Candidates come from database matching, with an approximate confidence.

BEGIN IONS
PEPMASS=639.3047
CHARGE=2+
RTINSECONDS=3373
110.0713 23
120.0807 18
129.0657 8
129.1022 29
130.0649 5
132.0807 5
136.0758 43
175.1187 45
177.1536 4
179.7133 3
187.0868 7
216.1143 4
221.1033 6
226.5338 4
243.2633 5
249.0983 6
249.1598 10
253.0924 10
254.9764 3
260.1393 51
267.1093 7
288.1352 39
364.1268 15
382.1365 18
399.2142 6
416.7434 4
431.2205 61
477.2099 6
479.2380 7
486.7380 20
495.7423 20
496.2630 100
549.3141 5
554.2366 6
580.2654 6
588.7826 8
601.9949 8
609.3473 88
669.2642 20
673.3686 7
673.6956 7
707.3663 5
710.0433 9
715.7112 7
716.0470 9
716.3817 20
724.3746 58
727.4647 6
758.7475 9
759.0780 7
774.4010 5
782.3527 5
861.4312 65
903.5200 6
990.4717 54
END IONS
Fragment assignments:
110.0713	immonium H
175.1187	y1
249.0983	int(EH-H2O)
253.0924	int(HD)
260.1393	a2
267.1093	int(EH)
288.1352	b2
364.1268	int(EHD-H2O)
382.1365	int(EHD)
399.2142	y3
431.2205	y7++
479.2380	y4-NH3
486.7380	y8-H2O++
495.7423	y8++
496.2630	y4
554.2366	b4
580.2654	y9-NH3++
588.7826	y9++
609.3473	y5
669.2642	b5
724.3746	y6
782.3527	b6
861.4312	y7
990.4717	y8
Best candidate: TWEHDLPSHR
Certainty: very strong
Monoisotopic mass: 1276.5949 Da
Share of listed intensity explained: 73%
Bonds covered: 8 of 9
Protein match: Interferon-inducible GTPase 5 (IRGC, Q6NXR0)
Observed mass: 1276.595 Da
Order not fixed by the main ion series: S8-H9

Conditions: Sample from Homo sapiens. The peptide ions were fragmented by HCD.